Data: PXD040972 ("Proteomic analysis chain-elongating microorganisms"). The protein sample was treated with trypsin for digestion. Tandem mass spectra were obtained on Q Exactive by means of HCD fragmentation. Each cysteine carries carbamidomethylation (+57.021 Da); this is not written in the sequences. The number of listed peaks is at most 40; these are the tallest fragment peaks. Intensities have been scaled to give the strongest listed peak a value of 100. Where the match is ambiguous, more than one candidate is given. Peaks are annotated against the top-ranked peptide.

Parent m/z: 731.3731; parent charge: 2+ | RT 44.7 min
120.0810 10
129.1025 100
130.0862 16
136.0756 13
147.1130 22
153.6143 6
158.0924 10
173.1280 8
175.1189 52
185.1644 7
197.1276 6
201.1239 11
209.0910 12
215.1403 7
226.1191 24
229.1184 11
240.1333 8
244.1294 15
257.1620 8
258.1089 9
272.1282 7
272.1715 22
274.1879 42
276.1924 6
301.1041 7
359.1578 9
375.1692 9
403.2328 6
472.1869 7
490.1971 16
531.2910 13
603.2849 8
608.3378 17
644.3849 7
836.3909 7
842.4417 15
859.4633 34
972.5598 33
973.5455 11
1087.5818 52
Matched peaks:
  175.1189 y1 +R
  274.1879 y2 +V
  403.2328 y3 +E
  531.2910 y4 +Q
  644.3849 y5 +I
  859.4633 y7 +QS
  972.5598 y8 +L
  1087.5818 y9 +D
  608.3378 y10^2 +K
  375.1692 b3 +MDK
  490.1971 b4 +D
  603.2849 b5 +L
  158.0924 y1-NH3
  257.1620 y2-NH3
  842.4417 y7-NH3
  472.1869 b4-H2O
  173.1280 int. SI-CO
  201.1239 int. SI
  229.1184 int. DL
  244.1294 int. DK
  258.1089 int. QE
  359.1578 int. DKD
Best candidate: MDKDLQSIQEVR
Certainty: 99%
Calculated monoisotopic mass: 1460.7293 Da | Precursor mass error: +1.6 ppm | Bond coverage: 9 of 11 | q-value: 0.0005 | Precursor neutral mass: 1460.732 Da